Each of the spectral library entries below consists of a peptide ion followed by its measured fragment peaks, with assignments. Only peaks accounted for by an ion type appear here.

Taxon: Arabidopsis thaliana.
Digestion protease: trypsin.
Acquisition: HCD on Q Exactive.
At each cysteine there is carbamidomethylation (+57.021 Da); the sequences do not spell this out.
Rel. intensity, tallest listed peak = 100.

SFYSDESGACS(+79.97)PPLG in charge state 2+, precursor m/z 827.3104
> [207.113, 57%] = a2
> [235.108, 49%] = b2
> [286.176, 34%] = y3
> [308.197, 9%] = internal PPL
> [366.130, 10%] = internal YSD
> [383.229, 100%] = y4
> [398.171, 33%] = b3
> [452.250, 42%] = y5-H3PO4
> [485.204, 10%] = b4
> [550.228, 12%] = y5
> [600.231, 11%] = b5
> [612.283, 13%] = y6-H3PO4
> [710.260, 19%] = y6
> [729.277, 21%] = b6
> [778.327, 13%] = prec-H3PO4^2
> [781.294, 9%] = y7
> [816.310, 11%] = b7
> [838.320, 19%] = y8
> [873.319, 10%] = b8
> [925.348, 18%] = y9
> [926.352, 18%] = b9-H2O
> [944.367, 14%] = b9
> [1104.400, 12%] = b10
> [1173.417, 27%] = b11-H3PO4
How sure: 99%

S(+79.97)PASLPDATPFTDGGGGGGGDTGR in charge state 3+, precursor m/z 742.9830
> [217.134, 21%] = internal PF-CO
> [238.119, 24%] = b3-H3PO4
> [245.129, 17%] = internal PF
> [333.188, 28%] = y3
> [336.096, 24%] = b3
> [367.163, 23%] = y9^2
> [385.173, 16%] = internal PDAT
> [405.118, 15%] = b4-H2O
> [424.186, 16%] = y11^2
> [438.235, 20%] = b5-H3PO4
> [461.203, 21%] = internal PFTD
> [505.236, 17%] = y5
> [518.198, 31%] = b5-H2O
> [532.224, 19%] = y13^2
> [562.257, 36%] = y6
> [619.280, 57%] = y7
> [645.274, 45%] = y15-H2O^2
> [654.284, 100%] = y15^2
> [676.300, 61%] = y8
> [733.322, 66%] = y9
> [790.343, 53%] = y10
> [822.399, 26%] = b9-H3PO4
> [837.363, 20%] = y19-H2O^2
> [846.367, 23%] = y19^2
> [847.366, 80%] = y11
> [902.367, 55%] = b9-H2O
> [920.374, 24%] = b9
> [962.391, 58%] = y12
> [1063.440, 37%] = y13
> [1307.557, 18%] = y15
How sure: 90%
Other possibilities: SPAS(+79.97)LPDATPFTDGGGGGGGDTGR (5%)

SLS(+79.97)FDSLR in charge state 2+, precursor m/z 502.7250
> [120.081, 7%] = imm. F
> [173.128, 100%] = a2
> [175.119, 22%] = y1
> [201.123, 33%] = b2
> [270.145, 7%] = b3-H3PO4
> [353.679, 17%] = y6-H3PO4^2
> [375.235, 12%] = y3
> [410.222, 12%] = y7-H3PO4^2
> [453.737, 56%] = prec-H3PO4^2
> [490.262, 31%] = y4
> [637.330, 22%] = y5
> [706.352, 66%] = y6-H3PO4
> [804.328, 42%] = y6
How sure: 99%